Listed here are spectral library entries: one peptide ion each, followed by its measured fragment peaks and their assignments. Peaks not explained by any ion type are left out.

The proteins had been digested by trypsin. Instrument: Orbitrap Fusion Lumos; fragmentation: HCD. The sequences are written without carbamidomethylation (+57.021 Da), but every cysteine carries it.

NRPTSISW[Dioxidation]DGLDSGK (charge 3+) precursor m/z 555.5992
147.112 / 20 "y1", 204.134 / 11 "y2",
254.124 / 23 "b2-NH3", 271.150 / 28 "b2",
291.165 / 40 "y3", 378.703 / 13 "b7^2",
406.193 / 42 "y4", 469.251 / 14 "b4",
519.276 / 13 "y5", 538.272 / 95 "b5-H2O",
576.298 / 74 "y6", 641.372 / 42 "a6",
669.367 / 81 "b6", 691.325 / 100 "y7",
728.403 / 11 "a7", 738.388 / 24 "b7-H2O",
756.399 / 43 "b7", 891.380 / 18 "y8-H2O",
909.393 / 16 "y8", 996.423 / 30 "y9"
ID confidence: 0.90